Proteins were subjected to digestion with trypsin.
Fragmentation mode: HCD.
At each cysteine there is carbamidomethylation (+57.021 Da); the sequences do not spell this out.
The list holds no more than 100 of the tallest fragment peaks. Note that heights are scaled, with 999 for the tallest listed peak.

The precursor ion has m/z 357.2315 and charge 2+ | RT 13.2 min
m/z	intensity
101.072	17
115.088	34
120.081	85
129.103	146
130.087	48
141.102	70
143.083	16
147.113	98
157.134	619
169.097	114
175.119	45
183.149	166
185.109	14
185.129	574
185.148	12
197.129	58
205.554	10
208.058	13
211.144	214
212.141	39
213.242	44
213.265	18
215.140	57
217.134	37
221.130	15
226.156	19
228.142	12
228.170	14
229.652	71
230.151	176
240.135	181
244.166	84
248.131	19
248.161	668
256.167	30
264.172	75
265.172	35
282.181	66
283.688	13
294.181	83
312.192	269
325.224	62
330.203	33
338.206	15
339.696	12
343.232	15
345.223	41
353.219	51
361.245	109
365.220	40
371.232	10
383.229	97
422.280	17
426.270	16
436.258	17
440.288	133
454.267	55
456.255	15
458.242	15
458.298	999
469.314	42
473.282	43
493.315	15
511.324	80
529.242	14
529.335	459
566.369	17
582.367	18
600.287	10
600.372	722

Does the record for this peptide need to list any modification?
No.

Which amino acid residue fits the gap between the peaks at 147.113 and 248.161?
A residue mass of 101.048, that of threonine (T), matches the observed gap of 101.048.

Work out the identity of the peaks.
147.11 -> y1 | 248.16 -> y2 | 361.25 -> y3 | 458.30 -> y4 | 229.65 -> y4²⁺ | 529.34 -> y5 | 265.17 -> y5²⁺ | 600.37 -> y6 | 185.13 -> b2 | 256.17 -> b3 | 353.22 -> b4 | 129.10 -> y1-H2O | 130.09 -> y1-NH3 | 230.15 -> y2-H2O | 343.23 -> y3-H2O | 440.29 -> y4-H2O | 511.32 -> y5-H2O | 582.37 -> y6-H2O | 157.13 -> a2 | 228.17 -> a3 | 325.22 -> a4 | 115.09 -> internal AA-CO | 141.10 -> internal AP-CO | 143.08 -> internal AA | 169.10 -> internal AP | 183.15 -> internal PL-CO | 197.13 -> internal LT-H2O | 211.14 -> internal PL | 215.14 -> internal LT | 240.14 -> internal AAP | 282.18 -> internal APL | 294.18 -> internal PLT-H2O | 312.19 -> internal PLT | 383.23 -> internal APLT

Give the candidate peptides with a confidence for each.
IAAPLTK (99%)